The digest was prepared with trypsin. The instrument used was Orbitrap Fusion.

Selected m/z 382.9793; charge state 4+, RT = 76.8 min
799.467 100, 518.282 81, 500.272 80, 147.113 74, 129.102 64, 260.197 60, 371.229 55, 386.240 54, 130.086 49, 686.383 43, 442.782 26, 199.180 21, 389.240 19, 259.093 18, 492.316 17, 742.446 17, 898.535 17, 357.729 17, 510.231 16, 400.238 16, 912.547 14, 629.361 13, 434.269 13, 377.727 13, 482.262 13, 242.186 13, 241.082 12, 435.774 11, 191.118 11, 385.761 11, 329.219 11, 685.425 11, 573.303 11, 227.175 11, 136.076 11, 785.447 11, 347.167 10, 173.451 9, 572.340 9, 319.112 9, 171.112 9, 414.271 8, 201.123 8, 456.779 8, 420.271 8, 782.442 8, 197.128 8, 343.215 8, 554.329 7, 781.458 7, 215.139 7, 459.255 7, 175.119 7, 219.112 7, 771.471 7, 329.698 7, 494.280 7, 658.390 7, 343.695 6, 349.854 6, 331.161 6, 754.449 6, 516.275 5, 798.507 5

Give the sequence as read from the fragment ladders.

The 4+ precursor at m/z 382.9793 corresponds to a neutral mass of 1527.888 Da.

y ladder, starting at 19.018 for water plus a proton, read from the C-terminus:
y1 147.113: +128.095 = K
y2 260.197: +113.084 = L/I
y3 389.240: +129.043 = E
y4 518.282: +129.042 = E
Intact peptide (MH+) less the final y ion: 1010.61 = a gap, not read here

b ions, from the N-terminus, starting at a proton (1.007):
b? 331.161: +330.154 = a gap, not read here
b? 459.255: +128.094 = K
b? 572.340: +113.085 = L/I
b? 685.425: +113.085 = L/I
b? 798.507: +113.082 = L/I
b? 912.547: +114.040 = a mass that would fit N, or G + G

b 912.547 plus y 518.282 differs from the neutral mass plus two protons by 99.07 = V

That gives [330.154 Da]KLLL[114.040 Da]VEELK; these steps do not settle the rest. Read L as L or I.

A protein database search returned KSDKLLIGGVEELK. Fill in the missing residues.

- KSD: calculated 330.154, observed 330.154
- GG: calculated 114.043, observed 114.040
The peptide's calculated mass is 1527.887 Da.

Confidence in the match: almost certain, 99%
Annotation: 129.102 y1-H2O, 130.086 y1-NH3, 147.113 y1, 242.186 y2-H2O, 260.197 y2, 331.161 b3, 343.215 b6(2+), 371.229 y3-H2O, 389.240 y3, 456.779 b9(2+), 459.255 b4, 500.272 y4-H2O, 518.282 y4, 554.329 b5-H2O, 572.340 b5, 685.425 b6, 798.507 b7, 912.547 b9